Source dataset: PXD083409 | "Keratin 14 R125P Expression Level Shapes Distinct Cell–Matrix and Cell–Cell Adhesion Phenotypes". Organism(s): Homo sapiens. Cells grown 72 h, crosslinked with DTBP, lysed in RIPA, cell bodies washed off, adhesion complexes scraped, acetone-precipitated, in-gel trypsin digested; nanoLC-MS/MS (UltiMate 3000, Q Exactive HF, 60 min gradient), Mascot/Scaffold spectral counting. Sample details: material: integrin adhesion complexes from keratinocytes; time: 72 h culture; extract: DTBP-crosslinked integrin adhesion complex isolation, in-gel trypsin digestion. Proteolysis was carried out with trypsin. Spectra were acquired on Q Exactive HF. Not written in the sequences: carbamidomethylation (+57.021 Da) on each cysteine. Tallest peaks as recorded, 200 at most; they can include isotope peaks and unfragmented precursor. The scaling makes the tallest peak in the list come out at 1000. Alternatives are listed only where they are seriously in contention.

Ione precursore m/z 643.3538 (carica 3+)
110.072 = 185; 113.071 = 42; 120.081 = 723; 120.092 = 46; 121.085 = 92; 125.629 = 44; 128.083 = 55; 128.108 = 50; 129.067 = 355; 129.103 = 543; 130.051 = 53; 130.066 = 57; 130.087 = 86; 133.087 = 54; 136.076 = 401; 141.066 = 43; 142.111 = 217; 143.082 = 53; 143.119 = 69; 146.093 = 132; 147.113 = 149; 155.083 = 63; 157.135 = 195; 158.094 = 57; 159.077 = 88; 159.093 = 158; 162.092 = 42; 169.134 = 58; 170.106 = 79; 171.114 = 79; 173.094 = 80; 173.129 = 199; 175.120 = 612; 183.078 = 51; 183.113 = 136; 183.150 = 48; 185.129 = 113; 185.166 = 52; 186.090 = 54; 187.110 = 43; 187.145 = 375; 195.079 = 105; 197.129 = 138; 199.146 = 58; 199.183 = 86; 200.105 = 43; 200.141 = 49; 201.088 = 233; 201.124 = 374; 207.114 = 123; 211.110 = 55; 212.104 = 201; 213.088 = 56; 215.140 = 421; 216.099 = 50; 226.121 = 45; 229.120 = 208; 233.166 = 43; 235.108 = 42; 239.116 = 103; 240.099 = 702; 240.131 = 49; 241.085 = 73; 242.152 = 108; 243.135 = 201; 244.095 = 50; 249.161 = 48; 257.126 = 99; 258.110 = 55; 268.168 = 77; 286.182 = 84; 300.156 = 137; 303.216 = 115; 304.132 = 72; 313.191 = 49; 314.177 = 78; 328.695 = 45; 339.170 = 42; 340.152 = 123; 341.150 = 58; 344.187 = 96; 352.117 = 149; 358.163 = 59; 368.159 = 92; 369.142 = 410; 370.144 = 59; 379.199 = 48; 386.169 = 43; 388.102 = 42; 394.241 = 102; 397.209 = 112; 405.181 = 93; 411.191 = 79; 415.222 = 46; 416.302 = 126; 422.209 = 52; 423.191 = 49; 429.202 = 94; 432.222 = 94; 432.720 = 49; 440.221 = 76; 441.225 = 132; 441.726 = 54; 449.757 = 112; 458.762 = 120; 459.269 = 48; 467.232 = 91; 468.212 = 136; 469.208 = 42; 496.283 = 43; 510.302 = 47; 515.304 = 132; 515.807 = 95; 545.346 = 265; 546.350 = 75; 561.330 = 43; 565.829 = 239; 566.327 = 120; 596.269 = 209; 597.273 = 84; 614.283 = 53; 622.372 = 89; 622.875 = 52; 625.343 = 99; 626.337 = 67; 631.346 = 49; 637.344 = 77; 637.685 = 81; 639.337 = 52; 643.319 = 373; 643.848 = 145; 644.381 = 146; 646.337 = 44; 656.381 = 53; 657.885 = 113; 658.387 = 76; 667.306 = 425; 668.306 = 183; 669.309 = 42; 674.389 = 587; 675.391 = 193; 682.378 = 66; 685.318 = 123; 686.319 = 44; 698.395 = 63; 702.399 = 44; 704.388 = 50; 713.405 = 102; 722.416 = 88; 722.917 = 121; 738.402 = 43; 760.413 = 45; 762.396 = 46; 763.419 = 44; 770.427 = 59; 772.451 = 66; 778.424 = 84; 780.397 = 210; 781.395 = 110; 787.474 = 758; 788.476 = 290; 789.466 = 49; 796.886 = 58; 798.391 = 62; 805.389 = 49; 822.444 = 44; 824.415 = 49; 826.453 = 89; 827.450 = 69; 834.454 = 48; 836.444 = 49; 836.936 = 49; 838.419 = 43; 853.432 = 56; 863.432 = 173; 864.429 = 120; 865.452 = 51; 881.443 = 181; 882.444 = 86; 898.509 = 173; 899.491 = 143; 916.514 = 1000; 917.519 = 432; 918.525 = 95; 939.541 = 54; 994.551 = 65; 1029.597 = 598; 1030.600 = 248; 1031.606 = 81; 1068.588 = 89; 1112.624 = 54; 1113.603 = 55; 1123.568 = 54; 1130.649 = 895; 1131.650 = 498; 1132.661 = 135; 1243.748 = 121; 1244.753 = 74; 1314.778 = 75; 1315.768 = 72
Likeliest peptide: QQEVEAITLELEELKR
Estimated probability: 99%
Modified residues: none | Formula: C83H142N22O30 | Calculated monoisotopic mass: 1927.0262 Da | Error: +6.9 ppm | Explained intensity: 60% | Source protein: Structural maintenance of chromosomes protein 2 (SMC2, O95347) | Residues whose order the peaks leave open: none
Marked peaks: 157.135 (int AI-CO); 158.094 (y1-NH3); 173.094 (int EA-CO); 175.120 (y1); 183.078 (int EA-H2O); 185.129 (int AI); 187.145 (int IT-CO); 197.129 (int IT-H2O); 200.141 (y3-NH3^2+); 201.088 (int EA); 201.124 (int EV-CO); 211.110 (int EV-H2O); 215.140 (int IT); 229.120 (int EV); 239.116 (b2-H2O); 240.099 (b2-NH3); 243.135 (int LE); 257.126 (b2); 258.110 (int QE); 300.156 (int VEA); 303.216 (y2); 328.695 (y5-H2O^2+); 340.152 (int EVE-H2O); 344.187 (int TLE); 358.163 (int EVE); 368.159 (b3-H2O); 369.142 (b3-NH3); 370.144 (b3-NH3 isotope); 386.169 (b3); 394.241 (y6^2+); 415.222 (int EAIT); 416.302 (y3); 429.202 (int EVEA); 449.757 (y7-H2O^2+); 458.762 (y7^2+); 467.232 (b4-H2O); 468.212 (b4-NH3); 515.304 (y8^2+); 515.807 (y8^2+ isotope); 545.346 (y4); 546.350 (y4 isotope); 565.829 (y9^2+); 566.327 (y9^2+ isotope); 596.269 (b5-H2O); 597.273 (b5-H2O isotope); 614.283 (b5); 622.372 (y10^2+); 622.875 (y10^2+ isotope); 637.344 (p-H2O^3+); 656.381 (y5-H2O); 657.885 (y11^2+); 658.387 (y11^2+ isotope); 667.306 (b6-H2O); 668.306 (b6-H2O isotope); 669.309 (b6-H2O 2nd isotope); 674.389 (y5); 675.391 (y5 isotope); 685.318 (b6); 686.319 (b6 isotope); 713.405 (y12-H2O^2+); 722.416 (y12^2+); 722.917 (y12^2+ isotope); 780.397 (b7-H2O); 781.395 (b7-H2O isotope); 787.474 (y6); 788.476 (y6 isotope); 881.443 (b8-H2O); 882.444 (b8-H2O isotope); 898.509 (y7-H2O); 899.491 (y7-NH3); 916.514 (y7); 917.519 (y7 isotope); 918.525 (y7 2nd isotope); 1029.597 (y8); 1030.600 (y8 isotope); 1031.606 (y8 2nd isotope); 1123.568 (b10-H2O); 1130.649 (y9); 1131.650 (y9 isotope); 1132.661 (y9 2nd isotope); 1243.748 (y10); 1244.753 (y10 isotope); 1314.778 (y11)